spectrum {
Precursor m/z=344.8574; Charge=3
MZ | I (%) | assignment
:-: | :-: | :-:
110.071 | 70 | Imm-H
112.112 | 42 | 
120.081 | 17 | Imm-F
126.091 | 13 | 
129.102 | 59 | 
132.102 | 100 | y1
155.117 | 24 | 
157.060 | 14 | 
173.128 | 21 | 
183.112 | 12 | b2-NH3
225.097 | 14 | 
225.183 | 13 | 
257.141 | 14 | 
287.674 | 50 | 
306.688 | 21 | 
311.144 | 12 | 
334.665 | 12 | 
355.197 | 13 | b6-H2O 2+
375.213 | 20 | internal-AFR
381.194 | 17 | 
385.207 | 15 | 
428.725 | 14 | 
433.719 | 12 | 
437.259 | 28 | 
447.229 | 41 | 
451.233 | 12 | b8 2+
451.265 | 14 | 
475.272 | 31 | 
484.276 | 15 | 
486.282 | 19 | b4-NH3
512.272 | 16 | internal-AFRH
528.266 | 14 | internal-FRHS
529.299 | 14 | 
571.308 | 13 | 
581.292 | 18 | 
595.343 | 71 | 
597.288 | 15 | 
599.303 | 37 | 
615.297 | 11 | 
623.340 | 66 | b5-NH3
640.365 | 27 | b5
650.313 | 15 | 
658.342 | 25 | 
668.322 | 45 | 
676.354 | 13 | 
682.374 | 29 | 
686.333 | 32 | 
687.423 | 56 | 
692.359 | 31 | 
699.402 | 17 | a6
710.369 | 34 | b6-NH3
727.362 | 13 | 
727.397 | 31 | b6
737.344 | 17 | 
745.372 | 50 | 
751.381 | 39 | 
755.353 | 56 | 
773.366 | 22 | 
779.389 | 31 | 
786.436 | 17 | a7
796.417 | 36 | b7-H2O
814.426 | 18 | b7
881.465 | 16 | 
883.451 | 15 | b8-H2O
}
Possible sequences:
1) KAFRHSSSL | 0.99
Mass error: -0.8 ppm; Cleavages seen: 4 of 8; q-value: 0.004; Residues whose order the peaks leave open: K1-H5

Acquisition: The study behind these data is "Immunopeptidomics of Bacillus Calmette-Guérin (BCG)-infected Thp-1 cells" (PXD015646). Recorded for this sample: organism: Homo sapiens infected with Mycobacterium bovis BCG; strain: THP-1; material: macrophage-like cells (PMA-differentiated); treatment: infection with BCG-GFP; extract: HLA class I-bound peptides (W6/32 immunoprecipitation); fraction: pooled odd HPLC fractions. Protease: none. MS/MS acquired on Orbitrap Fusion Lumos.